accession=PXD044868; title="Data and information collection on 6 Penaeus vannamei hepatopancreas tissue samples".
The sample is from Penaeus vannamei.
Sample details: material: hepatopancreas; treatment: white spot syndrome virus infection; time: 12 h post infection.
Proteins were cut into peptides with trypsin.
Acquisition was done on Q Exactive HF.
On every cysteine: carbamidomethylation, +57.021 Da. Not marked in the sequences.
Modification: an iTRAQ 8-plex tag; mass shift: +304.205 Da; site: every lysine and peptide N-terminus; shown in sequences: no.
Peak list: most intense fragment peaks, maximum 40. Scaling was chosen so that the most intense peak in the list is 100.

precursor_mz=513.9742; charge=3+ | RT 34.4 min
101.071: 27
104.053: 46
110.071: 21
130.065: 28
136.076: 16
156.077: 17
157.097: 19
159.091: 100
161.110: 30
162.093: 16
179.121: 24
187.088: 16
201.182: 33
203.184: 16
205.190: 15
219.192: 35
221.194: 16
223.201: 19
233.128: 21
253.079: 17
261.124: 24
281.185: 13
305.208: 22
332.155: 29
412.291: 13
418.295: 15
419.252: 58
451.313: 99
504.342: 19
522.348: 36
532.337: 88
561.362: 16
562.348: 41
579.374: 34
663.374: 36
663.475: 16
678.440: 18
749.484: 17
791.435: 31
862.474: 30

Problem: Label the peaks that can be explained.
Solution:
451.313	y1
579.374	y2
678.440	y3
749.484	y4
419.252	b1
532.337	b2
663.374	b3
791.435	b4
862.474	b5
561.362	y2-H2O
562.348	y2-NH3
504.342	a2
101.071	imm. Q
104.053	imm. M

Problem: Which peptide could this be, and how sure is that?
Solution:
1) NIMQAVQK (prob. 0.99)

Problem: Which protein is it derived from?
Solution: Reticulon-like protein (C7M84_004847, A0A3R7M9D9), residues 29 to 36.

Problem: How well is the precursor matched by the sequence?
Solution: The calculated m/z equals 513.9761; accordingly, the error equals -3.7 ppm.